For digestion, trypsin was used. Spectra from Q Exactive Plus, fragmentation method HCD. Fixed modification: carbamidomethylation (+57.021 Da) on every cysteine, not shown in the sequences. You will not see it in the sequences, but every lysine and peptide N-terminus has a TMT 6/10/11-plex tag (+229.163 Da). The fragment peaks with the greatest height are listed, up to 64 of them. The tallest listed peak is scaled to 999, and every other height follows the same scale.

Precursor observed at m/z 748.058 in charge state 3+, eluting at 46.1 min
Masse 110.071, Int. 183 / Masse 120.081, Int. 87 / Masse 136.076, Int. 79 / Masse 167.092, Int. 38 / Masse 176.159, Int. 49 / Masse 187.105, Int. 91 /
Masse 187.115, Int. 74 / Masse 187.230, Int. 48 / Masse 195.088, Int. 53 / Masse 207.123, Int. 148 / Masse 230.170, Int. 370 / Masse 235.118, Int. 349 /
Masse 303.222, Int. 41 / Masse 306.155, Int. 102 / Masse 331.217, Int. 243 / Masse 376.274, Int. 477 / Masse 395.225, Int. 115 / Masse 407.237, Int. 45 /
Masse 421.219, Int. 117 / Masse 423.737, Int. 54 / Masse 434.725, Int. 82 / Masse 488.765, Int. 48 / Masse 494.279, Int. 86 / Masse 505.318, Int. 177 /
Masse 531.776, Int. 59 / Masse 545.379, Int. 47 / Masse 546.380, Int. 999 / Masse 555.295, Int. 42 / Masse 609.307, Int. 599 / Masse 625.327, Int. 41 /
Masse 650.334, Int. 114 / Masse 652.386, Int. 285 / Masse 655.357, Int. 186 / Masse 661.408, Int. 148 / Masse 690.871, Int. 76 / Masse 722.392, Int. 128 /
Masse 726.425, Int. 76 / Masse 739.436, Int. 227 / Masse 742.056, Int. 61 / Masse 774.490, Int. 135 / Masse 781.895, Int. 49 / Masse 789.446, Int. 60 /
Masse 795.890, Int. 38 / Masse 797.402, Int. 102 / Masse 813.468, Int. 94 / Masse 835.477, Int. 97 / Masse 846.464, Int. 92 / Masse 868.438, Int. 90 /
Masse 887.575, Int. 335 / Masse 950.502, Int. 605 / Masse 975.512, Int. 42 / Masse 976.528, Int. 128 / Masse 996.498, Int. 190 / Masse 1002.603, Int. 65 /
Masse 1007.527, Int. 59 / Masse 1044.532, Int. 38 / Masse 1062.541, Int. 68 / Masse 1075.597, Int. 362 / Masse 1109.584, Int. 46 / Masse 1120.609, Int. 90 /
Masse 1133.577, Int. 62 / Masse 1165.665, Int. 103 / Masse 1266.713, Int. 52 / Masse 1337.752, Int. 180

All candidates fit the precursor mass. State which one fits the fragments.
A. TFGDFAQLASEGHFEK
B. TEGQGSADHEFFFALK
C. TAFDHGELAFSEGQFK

Answer: A
Matched b and y fragment ions: 18 for A, 2 for B and 2 for C.

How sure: very high
Peaks accounted for: y1 = 376.274, y2 = 505.318, y3 = 652.386, y4 = 789.446, y4^2 = 395.225, y5 = 846.464, y5^2 = 423.737, y6 = 975.512, y7 = 1062.541, y7^2 = 531.776, y8 = 1133.577, b1 = 331.217, b4 = 650.334, b5 = 797.402, b6 = 868.438, b7 = 996.498, b8 = 1109.584, b13^2 = 795.890, y7-18 = 1044.532, a1 = 303.222, precursor-18^3 = 742.056, H immonium = 110.071, F immonium = 120.081, tag ion = 230.170